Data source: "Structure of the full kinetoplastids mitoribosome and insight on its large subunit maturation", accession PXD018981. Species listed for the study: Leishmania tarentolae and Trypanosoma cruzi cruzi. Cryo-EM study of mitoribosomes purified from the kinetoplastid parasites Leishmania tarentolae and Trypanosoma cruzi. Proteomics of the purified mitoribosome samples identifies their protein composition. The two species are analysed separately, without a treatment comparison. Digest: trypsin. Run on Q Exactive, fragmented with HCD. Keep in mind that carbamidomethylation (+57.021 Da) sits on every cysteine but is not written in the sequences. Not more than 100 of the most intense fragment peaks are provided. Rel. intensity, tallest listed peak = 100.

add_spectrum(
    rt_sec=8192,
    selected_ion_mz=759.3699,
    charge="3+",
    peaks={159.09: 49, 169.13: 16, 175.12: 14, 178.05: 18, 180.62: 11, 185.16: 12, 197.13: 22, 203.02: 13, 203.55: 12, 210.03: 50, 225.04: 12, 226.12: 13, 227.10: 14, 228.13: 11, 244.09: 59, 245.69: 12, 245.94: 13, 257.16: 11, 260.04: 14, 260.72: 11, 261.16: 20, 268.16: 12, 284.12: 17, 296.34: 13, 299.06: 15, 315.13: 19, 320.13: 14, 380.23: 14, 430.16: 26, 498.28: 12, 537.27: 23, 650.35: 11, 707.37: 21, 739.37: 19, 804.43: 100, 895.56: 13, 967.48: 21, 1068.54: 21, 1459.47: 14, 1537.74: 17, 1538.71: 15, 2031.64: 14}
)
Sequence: DQADPVIGPEWTYPGIFENK [0.99]
Modifications: none | Formula: C105H150N24O33 | Error: +3.6 ppm | Share of listed intensity explained: 58% | Cleavages seen: 11 of 19 | Protein: Uncharacterized protein (LtaPh_0700700, A0A640K9E5) | Neutral mass: 2275.088 Da
Peak assignments:
- y2, 261.16
- y4, 537.27
- y5, 650.35
- y6, 707.37
- y7, 804.43
- y8, 967.48
- y9, 1068.54
- y13, 1537.74
- b2, 244.09
- b3, 315.13
- b4, 430.16
- b7, 739.37
- PV-28 internal, 169.13
- PV internal, 197.13
- PE internal, 227.10
- IGP internal, 268.16
- ADP internal, 284.12
- Imm-W, 159.09